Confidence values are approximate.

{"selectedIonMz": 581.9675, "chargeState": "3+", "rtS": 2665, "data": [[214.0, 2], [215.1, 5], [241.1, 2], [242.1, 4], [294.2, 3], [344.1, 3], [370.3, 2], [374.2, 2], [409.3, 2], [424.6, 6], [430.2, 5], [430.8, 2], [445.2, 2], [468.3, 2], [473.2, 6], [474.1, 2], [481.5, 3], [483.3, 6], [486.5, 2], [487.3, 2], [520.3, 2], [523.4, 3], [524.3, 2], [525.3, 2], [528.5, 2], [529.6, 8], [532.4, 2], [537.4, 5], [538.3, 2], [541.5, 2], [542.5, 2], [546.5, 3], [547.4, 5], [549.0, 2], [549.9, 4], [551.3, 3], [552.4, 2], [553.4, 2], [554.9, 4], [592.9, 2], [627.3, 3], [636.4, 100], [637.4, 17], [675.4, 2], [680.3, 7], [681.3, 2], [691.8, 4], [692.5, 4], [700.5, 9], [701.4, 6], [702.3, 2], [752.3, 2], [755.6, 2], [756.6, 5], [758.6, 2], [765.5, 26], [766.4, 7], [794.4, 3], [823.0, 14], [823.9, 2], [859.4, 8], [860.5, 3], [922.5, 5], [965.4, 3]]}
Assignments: 675.4: y6; 859.4: y8 +PS; 537.4: y10²⁺ +TL; 636.4: y12²⁺ +PT; 700.5: y13²⁺ +E; 765.5: y14²⁺ +E; 823.0: y15²⁺ +D; 215.1: b2 +VD; 344.1: b3 +E; 473.2: b4 +E; 474.1: b4 isotope; 860.5: y8 isotope
Leading candidate: VDEEPTTLPSGEAK(+8.01)PR(+10.01)
Conf.: very strong
Close rivals: none
Modified residues: a heavy SILAC label on K14 and a heavy SILAC label on R16
Molecular formula: C61[13C]12H120N14[15N]6O28
Precursor mass error: +0.1 ppm
Matched intensity: 51%
Residues the ladder does not order: P5-T6, T7-L8, P9-S10, G11-R16

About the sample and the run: Organism of origin: Homo sapiens. Peptides were generated by digestion with trypsin. Precursors were fragmented using CID; instrument: LTQ Orbitrap Velos. Low-resolution MS/MS; allow 0.5 m/z on fragment masses.